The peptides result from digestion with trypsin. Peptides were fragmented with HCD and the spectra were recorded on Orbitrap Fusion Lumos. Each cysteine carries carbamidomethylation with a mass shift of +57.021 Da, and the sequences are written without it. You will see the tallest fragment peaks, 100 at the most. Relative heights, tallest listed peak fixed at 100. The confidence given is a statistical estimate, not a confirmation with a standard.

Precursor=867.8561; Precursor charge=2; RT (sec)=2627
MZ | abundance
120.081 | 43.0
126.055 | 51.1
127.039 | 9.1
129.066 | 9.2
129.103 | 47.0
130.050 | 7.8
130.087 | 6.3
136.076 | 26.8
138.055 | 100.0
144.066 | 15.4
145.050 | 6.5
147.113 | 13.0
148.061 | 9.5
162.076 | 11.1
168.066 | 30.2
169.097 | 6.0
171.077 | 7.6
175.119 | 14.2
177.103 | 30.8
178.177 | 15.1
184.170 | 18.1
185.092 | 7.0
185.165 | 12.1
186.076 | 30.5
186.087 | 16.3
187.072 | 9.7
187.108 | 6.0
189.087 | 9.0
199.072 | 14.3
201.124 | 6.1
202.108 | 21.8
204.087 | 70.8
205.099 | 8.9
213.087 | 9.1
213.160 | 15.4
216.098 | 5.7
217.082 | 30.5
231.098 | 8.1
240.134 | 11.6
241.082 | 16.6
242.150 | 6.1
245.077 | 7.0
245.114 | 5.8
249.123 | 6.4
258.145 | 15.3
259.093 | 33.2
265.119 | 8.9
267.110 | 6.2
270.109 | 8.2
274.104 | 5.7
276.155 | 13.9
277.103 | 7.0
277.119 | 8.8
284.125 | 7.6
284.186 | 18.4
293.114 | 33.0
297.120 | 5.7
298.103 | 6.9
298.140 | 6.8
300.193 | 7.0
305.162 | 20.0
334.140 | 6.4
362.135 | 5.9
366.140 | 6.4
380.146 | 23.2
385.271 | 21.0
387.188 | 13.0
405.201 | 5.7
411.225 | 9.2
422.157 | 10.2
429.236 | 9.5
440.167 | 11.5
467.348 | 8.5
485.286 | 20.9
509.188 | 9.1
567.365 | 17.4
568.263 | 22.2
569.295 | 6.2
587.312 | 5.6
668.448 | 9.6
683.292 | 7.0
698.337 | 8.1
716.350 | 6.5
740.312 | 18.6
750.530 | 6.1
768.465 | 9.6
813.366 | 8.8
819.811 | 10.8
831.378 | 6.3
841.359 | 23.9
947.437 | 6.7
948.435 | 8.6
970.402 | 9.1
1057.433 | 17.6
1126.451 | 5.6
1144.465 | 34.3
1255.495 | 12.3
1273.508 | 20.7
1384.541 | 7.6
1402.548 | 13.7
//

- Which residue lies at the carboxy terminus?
  Lysine, i.e. K.

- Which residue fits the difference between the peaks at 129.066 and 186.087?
  Peak-to-peak difference 57.021; matches glycine (G), residue mass 57.021.

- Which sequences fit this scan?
  GAGFEESSETGDYEEK
P(correct): 0.99

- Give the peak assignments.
  y1 147.113, y2 276.155, y3 405.201, y4 568.263, y5 683.292, y6 740.312, y7 841.359, y8 970.402, y9 1057.433, y10 1144.465, y11 1273.508, y12 1402.548, b2 129.066, b3 186.087, y1-H2O 129.103, y1-NH3 130.087, y2-H2O 258.145, y3-H2O 387.188, y10-H2O 1126.451, y11-H2O 1255.495, y12-H2O 1384.541, int TGD 274.104, int GFE 334.140, int YEE 422.157, Imm-F 120.081, Imm-Y 136.076

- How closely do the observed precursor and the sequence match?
  Since the calculated m/z is 867.8525, the error works out to +4.2 ppm.

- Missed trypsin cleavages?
  None present.